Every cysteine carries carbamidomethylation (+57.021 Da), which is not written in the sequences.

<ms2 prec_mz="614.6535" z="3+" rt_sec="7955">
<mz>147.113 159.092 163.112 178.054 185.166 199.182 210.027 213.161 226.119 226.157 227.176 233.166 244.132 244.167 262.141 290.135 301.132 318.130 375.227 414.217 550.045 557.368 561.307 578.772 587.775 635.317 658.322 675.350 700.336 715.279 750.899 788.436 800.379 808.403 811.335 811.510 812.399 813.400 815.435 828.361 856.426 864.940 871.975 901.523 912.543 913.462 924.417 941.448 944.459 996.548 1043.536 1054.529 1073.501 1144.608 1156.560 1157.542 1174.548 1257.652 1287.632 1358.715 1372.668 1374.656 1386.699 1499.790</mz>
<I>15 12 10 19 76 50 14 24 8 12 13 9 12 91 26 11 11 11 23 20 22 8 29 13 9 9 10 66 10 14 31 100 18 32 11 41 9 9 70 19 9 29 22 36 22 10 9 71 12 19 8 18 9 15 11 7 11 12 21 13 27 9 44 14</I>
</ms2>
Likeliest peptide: ILDK(cr)CNEIINWLDK
How sure: about even
Neutral mass: 1840.939 Da
Assigned peaks: y6 at 788.44; b7 at 941.45; y5 at 675.35; a2 at 199.18; y7 at 901.52; y12(2+) at 808.40; y13(2+) at 864.94; y4 at 561.31; y2 at 262.14; y3 at 375.23; int INW at 414.22; b8 at 1054.53; y1 at 147.11; y9 at 1144.61; b2 at 227.18; W immonium at 159.09; y2-H2O at 244.13; int NW at 301.13; y5-NH3 at 658.32; y13-NH3(2+) at 856.43; b6 M+1 at 813.40; b6 at 812.40; b7-NH3 at 924.42

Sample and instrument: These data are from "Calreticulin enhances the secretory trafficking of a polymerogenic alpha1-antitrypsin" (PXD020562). Source organism: Homo sapiens. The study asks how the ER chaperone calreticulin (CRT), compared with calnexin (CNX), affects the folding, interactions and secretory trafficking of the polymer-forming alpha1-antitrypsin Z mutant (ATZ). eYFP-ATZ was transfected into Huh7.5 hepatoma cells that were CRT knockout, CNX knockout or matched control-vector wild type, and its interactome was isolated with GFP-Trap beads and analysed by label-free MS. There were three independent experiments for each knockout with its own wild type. Sample conditions: strain: Huh7.5; material: hepatoma cells; treatment: transfected with eYFP-ATZ; extract: GFP-Trap pull-down of eYFP-ATZ. Proteins were digested with trypsin. MS2 fragmentation method: HCD.